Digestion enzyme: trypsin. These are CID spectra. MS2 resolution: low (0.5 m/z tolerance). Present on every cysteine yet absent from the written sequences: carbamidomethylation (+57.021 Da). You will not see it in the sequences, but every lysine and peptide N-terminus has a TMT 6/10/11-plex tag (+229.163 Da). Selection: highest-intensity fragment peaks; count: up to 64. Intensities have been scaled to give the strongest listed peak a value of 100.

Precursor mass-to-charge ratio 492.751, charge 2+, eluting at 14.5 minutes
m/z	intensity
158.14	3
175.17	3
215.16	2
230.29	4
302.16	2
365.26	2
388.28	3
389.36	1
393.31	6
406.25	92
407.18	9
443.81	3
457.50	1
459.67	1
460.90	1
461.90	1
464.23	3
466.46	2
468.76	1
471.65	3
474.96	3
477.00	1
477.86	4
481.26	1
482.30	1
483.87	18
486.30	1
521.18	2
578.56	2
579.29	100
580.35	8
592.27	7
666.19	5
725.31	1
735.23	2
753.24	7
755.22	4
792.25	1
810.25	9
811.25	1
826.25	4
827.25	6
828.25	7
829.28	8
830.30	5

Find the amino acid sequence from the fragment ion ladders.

The precursor at m/z 492.751 with charge 2+ has a neutral mass of 983.487 Da.

y series | from C-terminus | start H2O + H+ (19.018):
y1 175.17: +156.15 = R
y(n) 406.25: +231.08 = a gap that could be A + C(+57.02)
y(n) 592.27: +186.02 = a gap that could be W, or A + D, or E + G, or S + V
From: last y ion; to: whole peptide (MH+); difference: 392.22 = Y with the terminal +229.16

b-ion series, N-terminus onward, starting at 1.007 (a proton):
b1 393.31: +392.30 = Y with the terminal +229.16
b2 464.23: +70.92 = A
b3 579.29: +115.06 = D
b4 666.19: +86.90 = S
b5 753.24: +87.05 = S
b6 810.25: +57.01 = G
The last b ion falls 156.23 short of MH+ minus water, which corresponds to R

Answer: the peptide is YADSSGR, with calculated mass 983.488 Da.

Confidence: 0.99
Fragment ions: y1 = 175.17, y4 = 406.25, y6 = 592.27, b1 = 393.31, b2 = 464.23, b3 = 579.29, b4 = 666.19, b5 = 753.24, b6 = 810.25, y1-NH3 = 158.14, y4-H2O = 388.28, a1 = 365.26, parent-H2O++ = 483.87, y4 isotope = 407.18, b3 isotope = 580.35, b6 isotope = 811.25